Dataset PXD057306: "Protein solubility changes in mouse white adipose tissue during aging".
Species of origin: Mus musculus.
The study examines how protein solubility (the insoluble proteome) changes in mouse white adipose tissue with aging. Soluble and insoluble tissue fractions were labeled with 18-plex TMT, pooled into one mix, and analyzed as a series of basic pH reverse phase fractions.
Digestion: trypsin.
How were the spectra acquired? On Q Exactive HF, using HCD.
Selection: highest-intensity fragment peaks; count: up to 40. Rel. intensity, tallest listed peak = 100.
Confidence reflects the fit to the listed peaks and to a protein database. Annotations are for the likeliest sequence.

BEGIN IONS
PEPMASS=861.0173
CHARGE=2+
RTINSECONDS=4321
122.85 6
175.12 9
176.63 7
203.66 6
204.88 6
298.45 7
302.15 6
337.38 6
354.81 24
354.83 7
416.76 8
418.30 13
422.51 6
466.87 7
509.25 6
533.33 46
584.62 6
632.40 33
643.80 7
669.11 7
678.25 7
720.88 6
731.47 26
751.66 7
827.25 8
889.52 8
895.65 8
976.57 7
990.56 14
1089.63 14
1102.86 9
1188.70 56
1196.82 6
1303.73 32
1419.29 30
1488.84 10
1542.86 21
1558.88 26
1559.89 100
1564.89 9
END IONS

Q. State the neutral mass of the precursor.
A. 1720.020 Da, from (m/z − 1.00728) × 2.

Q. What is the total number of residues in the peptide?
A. Length: 14 residues.

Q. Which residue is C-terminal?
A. Arginine (R).

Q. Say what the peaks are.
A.
| m/z | ion |
|---|---|
| 175.12 | y1+ +R |
| 990.56 | y10+ |
| 1188.70 | y12+ +VV |
| 1303.73 | y13+ +D |
| 418.30 | b1+ +[+304.2071]-L |
| 533.33 | b2+ +D |
| 632.40 | b3+ +V |
| 731.47 | b4+ +V |
| 976.57 | b7+ +TGS |
| 302.15 | y3-NH3+ |

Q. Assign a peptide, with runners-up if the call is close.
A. [+304.2071]-LDVVTGSLTVLSGR (secure)

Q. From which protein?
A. EMILIN-1 (Emilin1, Q99K41), residues 370 to 383.

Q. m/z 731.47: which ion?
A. That's b4+ at m/z 731.47, in other words the first 4 residues (LDVV), charge 1+.

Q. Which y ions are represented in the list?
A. y1, y10, y12 and y13.

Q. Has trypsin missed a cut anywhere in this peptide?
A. None present.